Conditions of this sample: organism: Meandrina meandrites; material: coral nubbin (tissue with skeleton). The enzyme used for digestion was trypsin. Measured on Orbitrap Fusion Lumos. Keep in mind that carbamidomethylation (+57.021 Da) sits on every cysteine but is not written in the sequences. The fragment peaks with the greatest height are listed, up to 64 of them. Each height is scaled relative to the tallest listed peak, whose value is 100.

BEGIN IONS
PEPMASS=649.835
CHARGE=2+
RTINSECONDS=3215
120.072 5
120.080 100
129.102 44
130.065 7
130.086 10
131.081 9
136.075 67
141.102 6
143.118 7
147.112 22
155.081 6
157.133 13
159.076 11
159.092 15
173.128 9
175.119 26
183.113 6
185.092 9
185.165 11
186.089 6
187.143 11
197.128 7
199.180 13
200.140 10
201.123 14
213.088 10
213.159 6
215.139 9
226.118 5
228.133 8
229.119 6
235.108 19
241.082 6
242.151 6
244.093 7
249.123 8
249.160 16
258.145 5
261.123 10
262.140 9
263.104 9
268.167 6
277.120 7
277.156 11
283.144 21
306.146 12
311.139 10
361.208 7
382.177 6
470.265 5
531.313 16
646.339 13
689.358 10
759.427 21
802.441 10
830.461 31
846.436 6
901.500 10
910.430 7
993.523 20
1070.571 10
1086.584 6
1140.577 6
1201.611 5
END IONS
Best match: SAFYALDGLVDK
Certainty: 0.99
Modified residues: none | Monoisotopic mass: 1297.6554 Da | Backbone bonds with an ion: 9 of 11 | Precursor neutral mass: 1297.655 Da | Residues whose order the peaks leave open: S1-A2, G8-L9
Explained peaks: 120.080 -> imm(F) | 136.075 -> imm(Y) | 129.102 -> y1-H2O | 830.461 -> y8 | 147.112 -> y1 | 759.427 -> y7 | 283.144 -> internal FY-CO | 993.523 -> y9 | 235.108 -> internal YA | 531.313 -> y5 | 201.123 -> internal LD-CO | 646.339 -> y6 | 306.146 -> b3 | 159.076 -> b2 | 185.165 -> internal LV-CO | 130.086 -> y1-NH3 | 311.139 -> internal FY | 131.081 -> a2 | 262.140 -> y2 | 361.208 -> y3 | 213.159 -> internal LV | 1140.577 -> y10 | 229.119 -> internal LD | 382.177 -> internal AFY